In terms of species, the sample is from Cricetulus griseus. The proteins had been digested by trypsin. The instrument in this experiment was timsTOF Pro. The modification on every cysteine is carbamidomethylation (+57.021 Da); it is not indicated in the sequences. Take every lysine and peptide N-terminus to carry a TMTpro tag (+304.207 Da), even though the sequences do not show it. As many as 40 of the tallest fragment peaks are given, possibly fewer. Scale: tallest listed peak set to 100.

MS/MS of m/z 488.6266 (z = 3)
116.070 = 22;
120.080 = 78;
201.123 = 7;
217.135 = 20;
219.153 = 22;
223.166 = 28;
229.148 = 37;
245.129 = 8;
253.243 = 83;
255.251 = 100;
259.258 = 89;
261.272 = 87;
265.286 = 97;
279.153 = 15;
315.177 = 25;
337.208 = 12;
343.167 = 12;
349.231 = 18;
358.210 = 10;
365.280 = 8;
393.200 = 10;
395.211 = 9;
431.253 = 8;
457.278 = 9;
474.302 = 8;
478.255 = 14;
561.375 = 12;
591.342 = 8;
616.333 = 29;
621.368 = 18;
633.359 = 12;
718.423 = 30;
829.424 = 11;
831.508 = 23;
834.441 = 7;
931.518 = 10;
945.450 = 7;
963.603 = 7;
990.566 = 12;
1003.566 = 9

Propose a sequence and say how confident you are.
- RGDLPFVVTR (high)

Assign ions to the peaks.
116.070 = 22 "?";
120.080 = 78 "imm(F)";
201.123 = 7 "?";
217.135 = 20 "?";
219.153 = 22 "?";
223.166 = 28 "?";
229.148 = 37 "?";
245.129 = 8 "?";
253.243 = 83 "?";
255.251 = 100 "?";
259.258 = 89 "?";
261.272 = 87 "?";
265.286 = 97 "?";
279.153 = 15 "?";
315.177 = 25 "?";
337.208 = 12 "?";
343.167 = 12 "?";
349.231 = 18 "?";
358.210 = 10 "y(3)-NH3";
365.280 = 8 "?";
393.200 = 10 "?";
395.211 = 9 "?";
431.253 = 8 "?";
457.278 = 9 "y(4)-NH3";
474.302 = 8 "y(4)";
478.255 = 14 "?";
561.375 = 12 "?";
591.342 = 8 "?";
616.333 = 29 "b(3)-NH3";
621.368 = 18 "y(5)";
633.359 = 12 "b(3)";
718.423 = 30 "y(6)";
829.424 = 11 "?";
831.508 = 23 "y(7)";
834.441 = 7 "?";
931.518 = 10 "?";
945.450 = 7 "?";
963.603 = 7 "?";
990.566 = 12 "b(6)";
1003.566 = 9 "y(9)"

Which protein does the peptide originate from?
Myosin-9 (H671_2g5970, A0A061IEH1), residues 1952 to 1961 (not unique: other genes encoding it, 2).

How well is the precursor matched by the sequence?
The theoretical m/z is 488.6266, which gives an error of -0.1 ppm.

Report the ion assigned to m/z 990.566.
The ion b(6) accounts for m/z 990.566: the first 6 residues (RGDLPF), charge 1+.